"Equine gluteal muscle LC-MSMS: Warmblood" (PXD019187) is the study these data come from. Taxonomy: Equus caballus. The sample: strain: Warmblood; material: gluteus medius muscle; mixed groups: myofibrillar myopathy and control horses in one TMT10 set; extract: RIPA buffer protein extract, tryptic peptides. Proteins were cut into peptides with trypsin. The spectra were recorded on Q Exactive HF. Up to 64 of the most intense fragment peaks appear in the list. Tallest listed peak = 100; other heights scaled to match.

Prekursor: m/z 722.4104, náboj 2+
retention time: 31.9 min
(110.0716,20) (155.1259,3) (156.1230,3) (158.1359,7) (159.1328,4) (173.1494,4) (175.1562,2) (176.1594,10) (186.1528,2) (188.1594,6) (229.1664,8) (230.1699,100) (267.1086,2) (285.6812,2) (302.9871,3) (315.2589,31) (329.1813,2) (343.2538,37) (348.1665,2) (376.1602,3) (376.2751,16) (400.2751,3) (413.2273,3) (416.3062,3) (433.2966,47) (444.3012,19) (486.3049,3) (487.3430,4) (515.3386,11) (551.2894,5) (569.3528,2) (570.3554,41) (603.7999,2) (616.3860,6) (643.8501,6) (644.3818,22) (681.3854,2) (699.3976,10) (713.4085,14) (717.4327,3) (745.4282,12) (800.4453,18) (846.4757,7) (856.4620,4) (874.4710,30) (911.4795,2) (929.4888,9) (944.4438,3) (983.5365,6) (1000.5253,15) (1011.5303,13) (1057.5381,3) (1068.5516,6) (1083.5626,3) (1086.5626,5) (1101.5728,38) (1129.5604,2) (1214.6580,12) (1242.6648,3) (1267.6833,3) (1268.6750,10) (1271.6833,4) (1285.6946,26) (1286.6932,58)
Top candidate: [+229.1629]-ITAETEHGK[+229.1629], probability 0.99
Modifications: a TMT 6/10/11-plex tag on the N-terminus and a TMT 6/10/11-plex tag on K9
Molecular formula: C57[13C]8H108N14[15N]2O20
Calculated monoisotopic mass: 1442.8135 Da
Matched intensity: 73%
Bond coverage: 8 of 8
Stretches of unproven order: none
Assigned peaks:
- 110.07: immonium H
- 230.17: tag ion
- 267.11: internal EH
- 315.26: a1
- 343.25: b1
- 376.28: y1
- 416.31: a2
- 433.30: y2
- 444.30: b2
- 487.34: a3
- 515.34: b3
- 551.29: y8++
- 570.36: y3
- 616.39: a4
- 644.38: b4
- 681.39: y4-H2O
- 699.40: y4
- 713.41: prec-H2O++
- 717.43: a5
- 745.43: b5
- 800.45: y5
- 846.48: a6
- 856.46: b6-H2O
- 874.47: b6
- 911.48: y6-H2O
- 929.49: y6
- 983.54: a7
- 1000.53: y7
- 1011.53: b7
- 1068.55: b8
- 1083.56: y8-H2O
- 1101.57: y8